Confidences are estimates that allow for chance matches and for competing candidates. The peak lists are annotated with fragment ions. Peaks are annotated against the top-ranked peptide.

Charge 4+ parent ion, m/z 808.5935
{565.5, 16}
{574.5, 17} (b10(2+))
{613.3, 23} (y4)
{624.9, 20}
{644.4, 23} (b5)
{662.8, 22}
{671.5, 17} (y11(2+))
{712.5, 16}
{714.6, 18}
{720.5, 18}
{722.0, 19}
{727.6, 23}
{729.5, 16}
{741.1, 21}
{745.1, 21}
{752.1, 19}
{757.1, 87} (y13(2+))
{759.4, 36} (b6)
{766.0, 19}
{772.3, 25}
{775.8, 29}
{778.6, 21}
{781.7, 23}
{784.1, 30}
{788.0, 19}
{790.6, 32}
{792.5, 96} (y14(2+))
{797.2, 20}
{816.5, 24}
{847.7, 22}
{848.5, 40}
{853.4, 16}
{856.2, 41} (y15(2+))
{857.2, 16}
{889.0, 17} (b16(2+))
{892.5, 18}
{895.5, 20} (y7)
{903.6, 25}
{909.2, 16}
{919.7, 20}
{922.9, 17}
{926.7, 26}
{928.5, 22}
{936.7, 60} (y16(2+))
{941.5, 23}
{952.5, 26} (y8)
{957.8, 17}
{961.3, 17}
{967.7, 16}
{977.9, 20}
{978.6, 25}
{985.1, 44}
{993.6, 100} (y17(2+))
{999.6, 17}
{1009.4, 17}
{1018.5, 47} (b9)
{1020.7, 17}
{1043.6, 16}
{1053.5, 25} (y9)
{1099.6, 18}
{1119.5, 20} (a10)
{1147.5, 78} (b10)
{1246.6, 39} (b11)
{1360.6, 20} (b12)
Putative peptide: VRDC[Carbamidomethyl]IDGSDEVNC[Carbamidomethyl]QAGNQC[Carbamidomethyl]TGPGKFMC[Carbamidomethyl]R
Probability: 0.99
Runners-up: -
Modified residues: carbamidomethylation on C4, carbamidomethylation on C13, carbamidomethylation on C19 and carbamidomethylation on C27 | Chemical formula: C126H203N43O47S5 | Intensity explained: 45% | Cleavages seen: 15 of 27 | Protein match: Very low-density lipoprotein receptor isoform X1 (VLDLR, A0A6J0U933) | Taxon: Pogona vitticeps

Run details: The sample comes from Pogona vitticeps. The digesting enzyme was trypsin. Data were collected on Orbitrap Fusion Lumos. Fragment m/z values are accurate only to about 0.5.